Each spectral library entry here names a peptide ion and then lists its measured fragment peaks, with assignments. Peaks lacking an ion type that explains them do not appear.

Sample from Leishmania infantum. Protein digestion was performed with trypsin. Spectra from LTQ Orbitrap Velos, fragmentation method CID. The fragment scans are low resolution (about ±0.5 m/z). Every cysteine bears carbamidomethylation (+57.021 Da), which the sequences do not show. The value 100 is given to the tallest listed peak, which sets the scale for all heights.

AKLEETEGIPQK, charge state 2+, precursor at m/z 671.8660
200.2 (4) = b2
295.3 (4) = b3-18
313.4 (3) = b3
354.3 (4) = y3-18
372.3 (68) = y3
373.3 (14) = y3 iso1
424.3 (3) = b4-18
442.3 (6) = b4
485.3 (5) = y4
542.2 (14) = y5
553.3 (4) = b5-18
571.3 (5) = b5
653.5 (10) = y6-18
654.5 (25) = b6-18 or y6-17
662.7 (25) = precursor-18^2
772.5 (20) = y7
783.5 (4) = b7-18
801.5 (11) = b7
802.5 (6) = b7 iso1
858.6 (4) = b8
901.5 (21) = y8
902.6 (8) = y8 iso1
943.5 (4) = a9
953.6 (14) = b9-18
971.6 (100) = b9
972.6 (46) = b9 iso1
1030.6 (26) = y9
1031.5 (14) = y9 iso1
1143.6 (47) = y10
1144.6 (30) = y10 iso1
1196.6 (10) = b11
1197.6 (7) = b11 iso1
Confidence: near certain, 99%

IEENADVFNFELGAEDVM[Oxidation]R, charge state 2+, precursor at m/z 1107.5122
536.3 (16) = y4
665.4 (26) = y5
672.5 (16) = b6
736.5 (20) = y6
771.5 (13) = b7
793.5 (95) = y7
794.5 (29) = y7 iso1
901.4 (14) = b8-17
906.6 (58) = y8
907.6 (32) = y8 iso1
918.6 (17) = b8
986.8 (21) = y17^2
1015.6 (14) = b9-17
1032.6 (17) = b9
1035.6 (58) = y9
1036.6 (25) = y9 iso1
1162.6 (16) = b10-17
1163.6 (12) = b10-17 iso1
1179.7 (21) = b10
1180.7 (16) = b10 iso1
1182.6 (32) = y10
1183.6 (23) = y10 iso1
1296.7 (62) = y11
1297.6 (36) = y11 iso1
1308.6 (18) = b11
1309.6 (13) = b11 iso1
1404.7 (20) = b12-17
1405.6 (14) = b12-17 iso1
1421.7 (16) = b12
1443.7 (100) = y12
1444.7 (80) = y12 iso1
1542.8 (32) = y13
1543.8 (17) = y13 iso1
1657.8 (24) = y14
1658.8 (17) = y14 iso1
Confidence: very likely, 90%

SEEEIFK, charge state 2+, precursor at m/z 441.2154
147.2 (2) = y1
189.1 (17) = a2
217.1 (32) = b2
294.2 (9) = y2
346.2 (4) = b3
407.4 (4) = y3
432.3 (43) = precursor-18^2
475.2 (3) = b4
536.2 (11) = y4
537.2 (3) = y4 iso1
570.2 (2) = b5-18
588.2 (3) = b5
589.3 (2) = b5 iso1
647.5 (3) = y5-18
665.4 (100) = y5
666.4 (38) = y5 iso1
735.3 (5) = b6
736.4 (2) = b6 iso1
Confidence: near certain, 99%

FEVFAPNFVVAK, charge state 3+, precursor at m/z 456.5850
218.2 (2) = y2
277.2 (4) = b2
317.3 (14) = y3
376.2 (4) = b3
379.4 (17) = y7-17^2
388.0 (100) = y7^2
403.4 (10) = b7^2
416.4 (12) = y4
417.4 (3) = y4 iso1
423.5 (12) = y8^2
477.0 (12) = b8^2
523.3 (9) = b4
524.2 (3) = b4 iso1
526.4 (10) = b9^2
563.3 (13) = y5
564.4 (4) = y5 iso1
576.1 (9) = b10^2
594.3 (30) = b5
595.3 (10) = b5 iso1
677.5 (7) = y6
774.5 (5) = y7
805.5 (7) = b7
806.5 (3) = b7 iso1
Confidence: near certain, 99%